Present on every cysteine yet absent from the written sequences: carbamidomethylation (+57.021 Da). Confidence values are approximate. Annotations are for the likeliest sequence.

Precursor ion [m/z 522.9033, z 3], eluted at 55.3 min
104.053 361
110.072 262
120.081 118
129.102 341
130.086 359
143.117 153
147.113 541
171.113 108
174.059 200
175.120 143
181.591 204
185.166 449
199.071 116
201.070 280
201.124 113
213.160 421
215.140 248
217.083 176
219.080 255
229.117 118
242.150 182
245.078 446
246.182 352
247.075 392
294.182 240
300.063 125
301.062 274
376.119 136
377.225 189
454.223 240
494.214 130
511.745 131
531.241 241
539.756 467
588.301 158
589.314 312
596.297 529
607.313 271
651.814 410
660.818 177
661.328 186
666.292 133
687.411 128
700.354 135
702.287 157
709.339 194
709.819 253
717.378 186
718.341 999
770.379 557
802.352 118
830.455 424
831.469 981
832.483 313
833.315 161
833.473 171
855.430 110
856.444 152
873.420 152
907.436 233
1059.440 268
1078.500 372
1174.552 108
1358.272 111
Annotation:
y6 770.379
y1 147.113
y10++ 596.297
y9++ 539.756
internal DE 245.078
y11-H2O++ 651.814
b2 247.075
y9 1078.500
immonium M 104.053
y1-NH3 130.086
y2 246.182
y1-H2O 129.102
y5 607.313
immonium H 110.072
a2 219.080
y12-NH3++ 709.819
y9-NH3++ 531.241
y7++ 454.223
y7 907.436
y3 377.225
y11++ 660.818
internal DE-CO 217.083
b12-NH3++ 702.287
internal IG-CO 143.117
b3 376.119
y10-NH3 1174.552
internal IG 171.113
Candidates, best first: {"MDEIGNHYTEMVK": "99%"}
Modifications: none
Calculated mass: 1565.6854 Da
Error: +1.7 ppm
Explained intensity: 48%
Cleavages seen: 9 of 12
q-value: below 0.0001
Protein: Protein POF1B (POF1B, Q8WVV4)
Location: 453-465
Taxon: Homo sapiens
Residues the ladder does not order: M1-D2, G5-N6, T9-E10

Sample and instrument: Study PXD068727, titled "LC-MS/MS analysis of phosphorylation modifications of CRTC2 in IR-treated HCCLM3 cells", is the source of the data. The biological source of the sample is Homo sapiens. Experimental condition: strain: HCCLM3; material: cells; treatment: ionizing irradiation; extract: CRTC2 pull-down, tryptic digest. Digest: trypsin. The instrument in this experiment was Orbitrap Eclipse; ions were fragmented by HCD.